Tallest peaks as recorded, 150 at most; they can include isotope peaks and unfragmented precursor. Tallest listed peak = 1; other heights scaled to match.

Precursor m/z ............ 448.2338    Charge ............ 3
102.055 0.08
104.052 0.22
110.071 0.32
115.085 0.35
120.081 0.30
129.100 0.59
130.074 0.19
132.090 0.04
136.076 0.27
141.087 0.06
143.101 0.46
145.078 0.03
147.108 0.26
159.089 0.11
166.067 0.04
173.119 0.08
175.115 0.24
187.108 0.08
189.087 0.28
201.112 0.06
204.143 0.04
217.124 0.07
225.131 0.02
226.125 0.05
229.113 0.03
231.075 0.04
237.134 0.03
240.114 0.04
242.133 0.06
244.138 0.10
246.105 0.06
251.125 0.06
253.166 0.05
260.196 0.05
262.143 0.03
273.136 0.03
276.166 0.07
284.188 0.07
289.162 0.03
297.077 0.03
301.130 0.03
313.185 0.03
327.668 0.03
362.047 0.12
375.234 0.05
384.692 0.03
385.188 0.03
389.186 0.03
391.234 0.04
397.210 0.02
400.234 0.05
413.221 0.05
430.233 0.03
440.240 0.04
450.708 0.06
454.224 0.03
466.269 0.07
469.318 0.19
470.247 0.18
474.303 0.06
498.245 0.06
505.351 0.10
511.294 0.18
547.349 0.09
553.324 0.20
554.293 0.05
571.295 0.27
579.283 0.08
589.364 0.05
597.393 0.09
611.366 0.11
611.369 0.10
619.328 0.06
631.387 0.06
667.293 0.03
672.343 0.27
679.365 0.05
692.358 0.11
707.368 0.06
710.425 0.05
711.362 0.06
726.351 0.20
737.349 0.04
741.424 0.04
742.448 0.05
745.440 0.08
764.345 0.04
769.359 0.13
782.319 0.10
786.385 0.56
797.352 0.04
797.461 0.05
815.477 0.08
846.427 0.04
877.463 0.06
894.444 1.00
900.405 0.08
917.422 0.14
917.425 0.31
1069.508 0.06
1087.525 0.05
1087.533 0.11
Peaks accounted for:
y2 276.17
y3 413.22
y4 470.25
y5 571.30
y6 672.34
y7 786.39
y8 917.43
y10 1087.53
b4 313.19
y2-NH3²⁺ 130.07
y6-H2O²⁺ 327.67
y7-NH3 769.36
y7-H2O²⁺ 384.69
y8-NH3 900.41
a2 115.09
imm M 104.05
imm H 110.07
Proposed peptide: AALGLMNTTGHTR
Est. probability: 99%
Elemental formula: C55H95N19O18S
Calculated mass: 1341.6823 Da
Explained intensity: 28%
Neutral mass: 1341.680 Da
Residues whose order the peaks leave open: A1-L3, T12-R13

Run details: The protein sample was treated with trypsin for digestion.